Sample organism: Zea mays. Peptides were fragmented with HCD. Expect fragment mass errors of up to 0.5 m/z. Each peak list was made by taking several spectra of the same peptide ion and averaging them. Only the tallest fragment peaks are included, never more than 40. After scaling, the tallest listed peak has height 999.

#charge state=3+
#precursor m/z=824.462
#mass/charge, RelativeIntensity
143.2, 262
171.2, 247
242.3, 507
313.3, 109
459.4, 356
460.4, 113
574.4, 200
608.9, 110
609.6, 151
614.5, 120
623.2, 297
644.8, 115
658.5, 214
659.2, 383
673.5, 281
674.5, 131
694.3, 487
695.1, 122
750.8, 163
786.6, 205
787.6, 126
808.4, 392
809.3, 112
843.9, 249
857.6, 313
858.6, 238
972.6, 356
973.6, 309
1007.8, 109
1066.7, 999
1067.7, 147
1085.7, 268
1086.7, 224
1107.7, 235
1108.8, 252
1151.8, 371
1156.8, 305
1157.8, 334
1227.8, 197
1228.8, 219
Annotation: 459.4 is y5; 574.4 is y6 +D; 673.5 is y7 +V; 786.6 is y8 +L; 857.6 is y9 +A; 972.6 is y10 +D; 1085.7 is y11 +L; 1156.8 is y12 +A; 1227.8 is y13 +A; 171.2 is b2 +AV; 242.3 is b3 +A; 1107.7 is b11; 623.2 is b12(2+) +H; 658.5 is b13(2+) +A; 694.3 is b14(2+) +A; 750.8 is b15(2+) +L; 808.4 is b16(2+) +D; 843.9 is b17(2+) +A; 143.2 is a2; 313.3 is a4; 460.4 is y5+i; 674.5 is y7+i; 787.6 is y8+i; 1086.7 is y11+i
ID: AVAVPGRLELTHAALDALVDAAAAR
P(correct): 0.99
Mods: none; Chemical formula: C108H183N33O33; Calculated monoisotopic mass: 2470.3656 Da; Matched intensity: 60%